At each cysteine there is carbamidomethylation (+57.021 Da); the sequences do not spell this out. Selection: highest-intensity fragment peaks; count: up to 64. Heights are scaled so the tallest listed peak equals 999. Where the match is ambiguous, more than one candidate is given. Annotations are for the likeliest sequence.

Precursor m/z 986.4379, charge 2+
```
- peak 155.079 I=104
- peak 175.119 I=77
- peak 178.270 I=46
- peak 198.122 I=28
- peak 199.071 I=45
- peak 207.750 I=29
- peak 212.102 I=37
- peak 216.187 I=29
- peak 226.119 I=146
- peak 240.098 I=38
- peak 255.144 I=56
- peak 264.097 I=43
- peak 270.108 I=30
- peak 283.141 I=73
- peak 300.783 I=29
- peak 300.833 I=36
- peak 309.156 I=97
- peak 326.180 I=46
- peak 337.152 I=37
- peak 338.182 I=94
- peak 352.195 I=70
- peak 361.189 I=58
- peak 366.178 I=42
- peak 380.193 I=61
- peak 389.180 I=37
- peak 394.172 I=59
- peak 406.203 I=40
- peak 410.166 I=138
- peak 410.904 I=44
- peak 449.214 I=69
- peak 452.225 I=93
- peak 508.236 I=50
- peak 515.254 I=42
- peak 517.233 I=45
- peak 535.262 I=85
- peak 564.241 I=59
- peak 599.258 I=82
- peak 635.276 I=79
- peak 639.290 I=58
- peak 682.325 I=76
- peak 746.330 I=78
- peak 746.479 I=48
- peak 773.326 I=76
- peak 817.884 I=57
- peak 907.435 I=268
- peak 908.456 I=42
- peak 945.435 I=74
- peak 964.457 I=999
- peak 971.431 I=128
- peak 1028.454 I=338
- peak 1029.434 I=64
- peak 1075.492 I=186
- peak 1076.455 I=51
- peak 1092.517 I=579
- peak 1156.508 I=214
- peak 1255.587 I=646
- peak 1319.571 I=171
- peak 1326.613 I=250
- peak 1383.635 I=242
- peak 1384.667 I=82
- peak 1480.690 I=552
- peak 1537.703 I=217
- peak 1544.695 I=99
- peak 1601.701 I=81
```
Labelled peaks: 175.119 -> y1 +R, 338.182 -> y2 +Y, 452.225 -> y3 +N, 599.258 -> y4 +M[Oxidation], 746.330 -> y5 +F, 971.431 -> y7 +PQ, 1028.454 -> y8 +G, 1156.508 -> y9 +Q, 1319.571 -> y10 +Y, 1544.695 -> y13 +PGA, 1601.701 -> y14 +G, 535.262 -> y4-64, 682.325 -> y5-64, 907.435 -> y7-64, 964.457 -> y8-64, 1092.517 -> y9-64, 1255.587 -> y10-64, 1326.613 -> y11-64, 1383.635 -> y12-64, 1480.690 -> y13-64, 1537.703 -> y14-64, 199.071 -> b2-18, 410.166 -> b5-18, 564.241 -> b7-18, 635.276 -> b8-18, 212.102 -> int. GPG, 226.119 -> int. PGA, 283.141 -> int. QGP, 309.156 -> int. GPGP, 380.193 -> int. PGPGA, 389.180 -> int. PGAY
Best hit: DTGPGPGAYQGPQFM[Oxidation]NYR, very high, 99%
PTMs: oxidation on M15; Calculated mass: 1970.8581 Da; Mass error: +1.6 ppm; Bond coverage: 11 of 17; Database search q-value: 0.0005; From protein: Outer dense fiber protein 3 (g.15499, A0A1B6GHM7); Position in protein: 79-96; Precursor neutral mass: 1970.861 Da

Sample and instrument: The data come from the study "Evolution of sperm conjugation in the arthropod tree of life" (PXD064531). Sample conditions: organism: Cuerna striata; material: spermatostyles (pooled from several males); extract: SDS-PAGE gel slice, in-gel tryptic digest; fraction: gel slice 3. Enzyme used for proteolysis: trypsin. The instrument was Orbitrap Fusion Lumos.